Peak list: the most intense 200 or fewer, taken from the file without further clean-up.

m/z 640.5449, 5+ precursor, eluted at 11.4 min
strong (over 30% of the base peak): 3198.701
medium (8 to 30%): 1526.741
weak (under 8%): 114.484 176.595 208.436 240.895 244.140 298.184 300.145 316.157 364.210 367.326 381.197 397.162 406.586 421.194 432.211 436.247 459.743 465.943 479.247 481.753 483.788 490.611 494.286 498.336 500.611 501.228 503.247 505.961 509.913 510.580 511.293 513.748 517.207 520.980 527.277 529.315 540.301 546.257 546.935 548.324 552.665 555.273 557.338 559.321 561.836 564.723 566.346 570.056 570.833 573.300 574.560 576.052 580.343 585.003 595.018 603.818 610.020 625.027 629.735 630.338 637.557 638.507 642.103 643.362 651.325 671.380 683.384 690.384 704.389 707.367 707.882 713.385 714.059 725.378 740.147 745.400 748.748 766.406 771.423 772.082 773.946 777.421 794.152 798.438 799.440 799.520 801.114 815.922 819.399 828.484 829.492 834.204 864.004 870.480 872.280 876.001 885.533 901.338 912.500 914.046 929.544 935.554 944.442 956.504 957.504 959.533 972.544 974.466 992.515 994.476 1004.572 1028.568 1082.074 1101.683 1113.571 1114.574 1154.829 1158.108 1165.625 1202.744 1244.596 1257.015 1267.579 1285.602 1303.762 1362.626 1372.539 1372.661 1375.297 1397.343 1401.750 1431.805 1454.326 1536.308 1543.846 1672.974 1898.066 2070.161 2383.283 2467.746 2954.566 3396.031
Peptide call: DGAKVTAKQKLYKLQPGAGGGSSSAPAKEEPK - 90%
Mods: none
Calculated mass: 3197.7044 Da
Explained intensity: 66%
Backbone bonds with an ion: 15 of 31
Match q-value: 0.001
Source protein: Dihydrolipoyllysine-residue succinyltransferase component of 2-oxoglutarate dehydrogenase complex, mitochondrial (dlst-1, O45148)
Position in protein: 123-154
Protein's organism: Caenorhabditis elegans
Precursor neutral mass: 3197.688 Da
Cleavage: one end was not made by the enzyme
Stretches of unproven order: G2-K8, Q9-L11, L14-Q15, P16-G17, P26-A27, K28-K32
What each peak is:
3198.701	precursor
1526.741	y17
798.438	y7
1672.974	b15
1303.762	b12
671.380	b20^3
1244.596	y13
1372.661	y15
1431.805	b13
690.384	b21^3
651.325	y14^2
2383.283	b25-18
630.338	y5
1898.066	b18
1028.568	y31^3
555.273	b6-17
799.440	y7 iso1
570.833	b11^2
777.421	b24^3
643.362	b12-18^2
771.423	b8
828.484	b15-17^2
561.836	b11-18^2
513.748	y10-17^2
683.384	y6-18
498.336	int. KQKL
1165.625	b24^2
819.399	y18-17^2
956.504	y9

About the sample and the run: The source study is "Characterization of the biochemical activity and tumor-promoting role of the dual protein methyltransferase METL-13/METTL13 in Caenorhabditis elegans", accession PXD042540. This sample is of Caenorhabditis elegans origin. The peptides result from digestion with Glu-C.